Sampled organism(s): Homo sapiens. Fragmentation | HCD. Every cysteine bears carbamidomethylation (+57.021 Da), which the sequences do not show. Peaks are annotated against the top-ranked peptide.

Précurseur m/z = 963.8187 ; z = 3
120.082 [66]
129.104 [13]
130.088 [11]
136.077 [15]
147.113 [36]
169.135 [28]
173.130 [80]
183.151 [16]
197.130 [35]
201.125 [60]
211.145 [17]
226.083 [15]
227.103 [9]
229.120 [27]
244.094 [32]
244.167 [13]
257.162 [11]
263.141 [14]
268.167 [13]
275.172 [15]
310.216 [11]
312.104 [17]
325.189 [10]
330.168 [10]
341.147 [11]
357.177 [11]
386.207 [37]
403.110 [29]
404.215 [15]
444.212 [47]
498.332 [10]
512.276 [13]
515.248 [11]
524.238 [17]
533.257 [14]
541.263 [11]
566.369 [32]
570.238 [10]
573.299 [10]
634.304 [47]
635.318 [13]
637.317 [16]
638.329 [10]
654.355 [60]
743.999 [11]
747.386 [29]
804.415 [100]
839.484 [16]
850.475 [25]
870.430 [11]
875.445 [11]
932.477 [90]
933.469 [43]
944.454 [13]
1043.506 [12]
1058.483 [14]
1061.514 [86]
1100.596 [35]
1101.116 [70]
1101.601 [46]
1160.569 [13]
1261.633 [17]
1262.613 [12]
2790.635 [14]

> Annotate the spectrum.
y1 +K (147.113); y2 +Q (275.172); y3 +E (404.215); y4 +E (533.257); y5 +T (634.304); y6 +L (747.386); y7 +G (804.415); y8 +A (875.445); y9 +G (932.477); y10 +E (1061.514); y11 +V (1160.569); y12 +T (1261.633); b2 +SL (201.125); b3 +Q(deam) (330.168); b4 +N (444.212); b5 +P (541.263); b6 +L (654.355); b8 +PV (850.475); y1-18 (129.104); y1-17 (130.088); y2-18 (257.162); y3-18 (386.207); y4-18 (515.248); y10-18 (1043.506); b5-17 (524.238); b6-17 (637.317); a2 (173.130); internal PV-28 (169.135); internal PL-28 (183.151); internal PV (197.130); internal PL (211.145); internal VE (229.120); internal Q(deam)N (244.094); internal PVA (268.167); internal LPV (310.216); internal NPL (325.189); internal Q(deam)NP (341.147); internal LQ(deam)N (357.177); Imm-F (120.082)

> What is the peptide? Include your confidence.
1. SLQ(deam)NPLPVALEGCTFTVEGAGLTEEQK (0.95)

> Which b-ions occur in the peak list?
b2, b3, b4, b5, b6 and b8.

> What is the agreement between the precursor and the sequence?
theoretical_mz=963.8111; error=+7.9 ppm.